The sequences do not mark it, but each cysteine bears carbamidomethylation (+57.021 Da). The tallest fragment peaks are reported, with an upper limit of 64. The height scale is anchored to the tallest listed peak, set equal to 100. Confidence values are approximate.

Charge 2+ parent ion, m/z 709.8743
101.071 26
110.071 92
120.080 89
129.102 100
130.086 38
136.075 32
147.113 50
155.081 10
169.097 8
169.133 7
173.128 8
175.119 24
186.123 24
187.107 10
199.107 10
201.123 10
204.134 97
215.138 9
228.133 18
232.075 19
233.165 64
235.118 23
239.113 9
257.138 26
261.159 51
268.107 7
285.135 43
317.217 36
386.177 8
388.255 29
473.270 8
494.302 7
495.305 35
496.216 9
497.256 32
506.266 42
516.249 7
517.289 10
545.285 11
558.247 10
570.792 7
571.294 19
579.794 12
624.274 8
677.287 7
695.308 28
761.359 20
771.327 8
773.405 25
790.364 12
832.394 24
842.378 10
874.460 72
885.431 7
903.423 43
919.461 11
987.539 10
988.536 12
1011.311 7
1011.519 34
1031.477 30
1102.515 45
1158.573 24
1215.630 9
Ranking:
* IFFHTDAAQAIGK | 99%
Modifications: none | Molecular formula: C66H99N17O18 | Precursor mass error: -1.0 ppm | Intensity explained: 77% | Stretches of unproven order: I1-F2
Fragment annotation: 147.113 y1; 204.134 y2; 317.217 y3; 388.255 y4; 773.405 y8; 874.460 y9; 1011.519 y10; 506.266 y10++; 1158.573 y11; 579.794 y11++; 261.159 b2; 545.285 b4; 761.359 b6; 832.394 b7; 903.423 b8; 1031.477 b9; 516.249 b9++; 1102.515 b10; 1215.630 b11; 129.102 y1-H2O; 130.086 y1-NH3; 186.123 y2-H2O; 187.107 y2-NH3; 497.256 y10-H2O++; 570.792 y11-H2O++; 571.294 y11-NH3++; 885.431 b8-H2O; 233.165 a2; 517.289 a4; 239.113 internal HT; 257.138 internal FH-CO; 285.135 internal FH; 101.071 Imm-Q; 110.071 Imm-H; 120.080 Imm-F

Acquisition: The sample under study is from Mytilus edulis. Sample details: material: digestive gland mitochondria; extract: phosphoprotein enrichment; treatment: normoxic control. Protease used: trypsin. Which instrument? Q Exactive.